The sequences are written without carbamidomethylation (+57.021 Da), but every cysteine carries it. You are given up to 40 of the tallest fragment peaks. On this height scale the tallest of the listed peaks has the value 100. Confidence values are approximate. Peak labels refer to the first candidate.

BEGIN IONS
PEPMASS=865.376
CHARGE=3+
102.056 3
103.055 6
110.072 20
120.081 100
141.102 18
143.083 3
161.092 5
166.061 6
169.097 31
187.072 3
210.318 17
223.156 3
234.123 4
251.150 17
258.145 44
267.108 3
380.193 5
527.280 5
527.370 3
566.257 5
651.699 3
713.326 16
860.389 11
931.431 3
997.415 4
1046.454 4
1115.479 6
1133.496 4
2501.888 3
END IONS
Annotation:
imm. E: 102.056
imm. H: 110.072
imm. F: 120.081
PA-CO internal: 141.102
y2-H2O: 143.083
y2: 161.092
PA internal: 169.097
DA internal: 187.072
a2: 223.156
b2: 251.150
y3: 258.145
HE internal: 267.108
b3: 380.193
y6: 527.280
b5: 566.257
b6: 713.326
b7: 860.389
b8: 931.431
b9: 1046.454
b10-H2O: 1115.479
b10: 1133.496
Proposed sequence: LHEDAFFADSFTSEADM[Oxidation]HPATPAA (confidence 0.90)
PTMs: oxidation on M17; Formula: C114H160N28O40S; Cleavages seen: 11 of 23; Protein: 2-Polyprenylphenol hydroxylase (H16_A3024, Q0K7C2); Protein positions: 329-352; Species: Cupriavidus necator

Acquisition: Species of origin: Cupriavidus necator H16. Sample conditions: strain: Re2058/pCB113 (derived from H16); material: promoter pull-down eluate from crude protein extract; medium: mineral salts medium with canola oil and urea; treatment: promoter DNA pull-down. For digestion, trypsin was used. These spectra were measured on Q Exactive HF. Processing: isotope clusters collapsed and converted to charge 1; other peaks left as measured.